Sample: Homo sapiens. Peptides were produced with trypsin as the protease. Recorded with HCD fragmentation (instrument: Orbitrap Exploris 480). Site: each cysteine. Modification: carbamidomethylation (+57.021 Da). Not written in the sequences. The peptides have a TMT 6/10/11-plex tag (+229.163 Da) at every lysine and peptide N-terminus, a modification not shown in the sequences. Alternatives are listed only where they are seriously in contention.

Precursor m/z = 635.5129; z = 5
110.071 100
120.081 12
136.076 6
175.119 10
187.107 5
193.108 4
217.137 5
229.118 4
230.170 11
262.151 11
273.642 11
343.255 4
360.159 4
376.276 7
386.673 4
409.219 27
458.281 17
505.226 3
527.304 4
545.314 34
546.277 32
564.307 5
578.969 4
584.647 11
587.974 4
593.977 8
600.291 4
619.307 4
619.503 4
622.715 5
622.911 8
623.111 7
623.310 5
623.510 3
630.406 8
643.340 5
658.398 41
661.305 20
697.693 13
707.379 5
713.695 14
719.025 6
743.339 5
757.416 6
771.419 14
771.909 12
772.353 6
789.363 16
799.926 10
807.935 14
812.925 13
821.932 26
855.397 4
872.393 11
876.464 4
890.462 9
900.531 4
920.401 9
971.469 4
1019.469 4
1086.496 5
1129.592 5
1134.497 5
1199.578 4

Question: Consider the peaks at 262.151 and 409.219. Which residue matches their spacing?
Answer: The gap equals 147.068 and corresponds to phenylalanine (F), which has a residue mass of 147.068.

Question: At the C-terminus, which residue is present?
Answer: Arginine (R).

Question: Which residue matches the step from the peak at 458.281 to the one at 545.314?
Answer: The observed gap, 87.033, agrees with the residue mass of serine (S), 87.032.

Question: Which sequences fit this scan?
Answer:
- IDSLLENDRQQTHM[+15.9949]LDVMQDHFSR: near certain

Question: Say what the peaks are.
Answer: 110.071 [imm. H]; 120.081 [imm. F]; 175.119 [y1+]; 229.118 [internal LD]; 230.170 [intact tag]; 262.151 [y2+]; 273.642 [y4++]; 343.255 [b1+]; 386.673 [y6-NH3++]; 409.219 [y3+]; 458.281 [b2+]; 527.304 [b3-H2O+]; 545.314 [b3+]; 546.277 [y4+]; 593.977 [b13+++]; 622.715 [precursor-CH4SO^5]; 622.911 [precursor-CH4SO^5 M+1]; 623.111 [precursor-CH4SO^5 M+2]; 623.310 [precursor-CH4SO^5 M+3]; 630.406 [a4+]; 658.398 [b4+]; 661.305 [y5+]; 707.379 [b10++]; 719.025 [b16+++]; 789.363 [y6+]; 812.925 [b12-H2O++]; 821.932 [b12++]; 890.462 [b13++]; 900.531 [b6+]; 920.401 [y7+]; 971.469 [b22+++]; 1019.469 [y8+]; 1129.592 [b8+]; 1134.497 [y9+]

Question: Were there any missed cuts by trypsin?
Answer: Cleavage did not occur after R9; the total is 1.

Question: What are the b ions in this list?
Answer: b1, b2, b3, b4, b6, b8, b10, b12, b13, b16 and b22.

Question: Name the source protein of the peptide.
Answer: Clusterin (CLU, P10909), residues 159 to 182.

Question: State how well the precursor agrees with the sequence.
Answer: The error is +1.5 ppm, given a calculated m/z of 635.5119.